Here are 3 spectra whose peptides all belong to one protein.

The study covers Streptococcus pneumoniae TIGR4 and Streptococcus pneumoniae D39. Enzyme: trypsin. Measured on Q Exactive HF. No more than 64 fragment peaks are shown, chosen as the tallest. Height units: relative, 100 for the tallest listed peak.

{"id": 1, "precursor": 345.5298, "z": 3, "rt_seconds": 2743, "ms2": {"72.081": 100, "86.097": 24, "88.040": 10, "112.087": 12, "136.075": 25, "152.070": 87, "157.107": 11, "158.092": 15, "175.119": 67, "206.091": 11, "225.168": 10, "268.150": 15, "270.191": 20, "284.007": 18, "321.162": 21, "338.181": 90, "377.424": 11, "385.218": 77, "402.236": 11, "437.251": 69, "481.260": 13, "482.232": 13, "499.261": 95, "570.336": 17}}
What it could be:
- RLDNVVYR, near certain, 99%
Matched peaks:
175.119 → y1
338.181 → y2
437.251 → y3
270.191 → b2
385.218 → b3
499.261 → b4
157.107 → y1-18
158.092 → y1-17
482.232 → b4-17
72.081 → imm(V)
86.097 → imm(L/I)
88.040 → imm(D)
112.087 → imm(R-17)
136.075 → imm(Y)

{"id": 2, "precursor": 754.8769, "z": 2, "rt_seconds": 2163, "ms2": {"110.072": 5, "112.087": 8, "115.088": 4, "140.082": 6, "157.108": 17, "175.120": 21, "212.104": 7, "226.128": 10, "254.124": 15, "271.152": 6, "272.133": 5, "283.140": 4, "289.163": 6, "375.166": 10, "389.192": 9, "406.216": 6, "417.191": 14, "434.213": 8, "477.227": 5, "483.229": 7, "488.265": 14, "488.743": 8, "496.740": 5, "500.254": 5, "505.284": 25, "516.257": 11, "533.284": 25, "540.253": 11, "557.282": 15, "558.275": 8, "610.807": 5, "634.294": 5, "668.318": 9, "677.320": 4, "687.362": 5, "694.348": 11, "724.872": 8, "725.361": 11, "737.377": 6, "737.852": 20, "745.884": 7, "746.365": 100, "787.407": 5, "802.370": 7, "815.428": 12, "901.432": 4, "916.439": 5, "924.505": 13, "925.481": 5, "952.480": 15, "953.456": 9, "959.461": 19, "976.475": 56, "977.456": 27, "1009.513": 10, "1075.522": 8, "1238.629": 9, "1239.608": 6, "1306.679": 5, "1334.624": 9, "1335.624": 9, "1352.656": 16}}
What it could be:
- RNYVPGQHGPNNR, near certain, 99%
Matched peaks:
175.120 → y1
289.163 → y2
500.254 → y4
557.282 → y5
694.348 → y6
976.475 → y9
488.743 → y9^2
1075.522 → y10
1352.656 → y12
271.152 → b2
434.213 → b3
533.284 → b4
687.362 → b6
815.428 → b7
952.480 → b8
1009.513 → b9
610.807 → b11^2
1334.624 → b12
157.108 → y1-18
272.133 → y2-17
483.229 → y4-17
540.253 → y5-17
677.320 → y6-17
959.461 → y9-17
1335.624 → y12-17
668.318 → y12-17^2
254.124 → b2-17
417.191 → b3-17
516.257 → b4-17
496.740 → b9-17^2
406.216 → a3
745.884 → precursor-18^2
746.365 → precursor-17^2
212.104 → PN internal
283.140 → PGQ internal
110.072 → imm(H)
112.087 → imm(R-17)

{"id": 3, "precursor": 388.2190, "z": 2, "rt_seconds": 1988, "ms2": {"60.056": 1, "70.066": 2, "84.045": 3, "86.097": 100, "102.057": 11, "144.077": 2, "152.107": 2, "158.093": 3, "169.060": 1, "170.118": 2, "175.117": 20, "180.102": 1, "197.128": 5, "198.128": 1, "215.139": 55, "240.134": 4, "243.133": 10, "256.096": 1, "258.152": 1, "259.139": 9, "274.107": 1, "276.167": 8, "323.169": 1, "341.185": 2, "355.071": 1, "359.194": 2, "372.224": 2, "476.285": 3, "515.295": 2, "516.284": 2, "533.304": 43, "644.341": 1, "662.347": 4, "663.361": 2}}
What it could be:
- LEGSLTR, near certain, 99%
Matched peaks:
175.117 → y1
276.167 → y2
476.285 → y4
533.304 → y5
662.347 → y6
243.133 → b2
158.093 → y1-17
259.139 → y2-17
372.224 → y3-17
515.295 → y5-18
644.341 → y6-18
215.139 → a2
359.194 → GSLT internal
84.045 → imm(E-18)
86.097 → imm(L/I)

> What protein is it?
Small ribosomal subunit protein uS4 (rpsD, Q04MZ3, Streptococcus pneumoniae).

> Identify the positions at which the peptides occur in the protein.
RNYVPGQHGPNNR (29-41), RLDNVVYR (94-101), LEGSLTR (173-179).

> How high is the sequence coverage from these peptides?
covered=28; length=203 residues; coverage=14%